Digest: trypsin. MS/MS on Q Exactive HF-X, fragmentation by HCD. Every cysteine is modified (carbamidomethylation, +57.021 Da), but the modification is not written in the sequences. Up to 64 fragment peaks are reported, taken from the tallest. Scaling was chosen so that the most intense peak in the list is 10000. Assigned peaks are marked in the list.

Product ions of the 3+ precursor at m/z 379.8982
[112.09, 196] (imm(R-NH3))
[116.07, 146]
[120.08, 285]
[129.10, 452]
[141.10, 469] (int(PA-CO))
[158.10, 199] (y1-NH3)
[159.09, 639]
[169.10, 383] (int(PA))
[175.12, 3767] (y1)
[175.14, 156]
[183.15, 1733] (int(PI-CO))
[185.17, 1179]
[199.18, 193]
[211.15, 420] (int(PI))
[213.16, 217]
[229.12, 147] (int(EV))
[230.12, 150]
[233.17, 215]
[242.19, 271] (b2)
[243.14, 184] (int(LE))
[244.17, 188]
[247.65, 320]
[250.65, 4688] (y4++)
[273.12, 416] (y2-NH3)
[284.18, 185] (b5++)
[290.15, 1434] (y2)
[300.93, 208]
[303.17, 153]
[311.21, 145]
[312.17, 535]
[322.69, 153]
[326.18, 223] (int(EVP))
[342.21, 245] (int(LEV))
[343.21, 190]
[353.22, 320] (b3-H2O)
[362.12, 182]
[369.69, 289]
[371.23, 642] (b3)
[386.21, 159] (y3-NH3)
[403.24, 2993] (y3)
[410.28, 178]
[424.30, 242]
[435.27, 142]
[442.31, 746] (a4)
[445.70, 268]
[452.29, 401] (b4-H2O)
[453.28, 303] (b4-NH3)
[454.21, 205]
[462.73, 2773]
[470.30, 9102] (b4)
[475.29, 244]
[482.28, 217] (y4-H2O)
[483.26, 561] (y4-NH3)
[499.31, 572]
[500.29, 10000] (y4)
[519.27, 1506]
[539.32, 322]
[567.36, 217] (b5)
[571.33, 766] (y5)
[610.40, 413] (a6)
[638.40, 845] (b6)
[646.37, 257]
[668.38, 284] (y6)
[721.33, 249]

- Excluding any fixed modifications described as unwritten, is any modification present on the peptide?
  The answer is no.

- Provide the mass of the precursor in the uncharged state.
  The value is 1136.673 Da, the product of (m/z − 1.00728) and 3.

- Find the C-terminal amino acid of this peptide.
  The residue is arginine (R).

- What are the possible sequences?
  KLEVPAPIDR (confident)

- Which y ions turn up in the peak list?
  y1, y2, y3, y4, y5 and y6.

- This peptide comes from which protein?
  Glutamine synthetase (glnA, A0A1D2LWE1, Brochothrix thermosphacta), residues 360 to 369.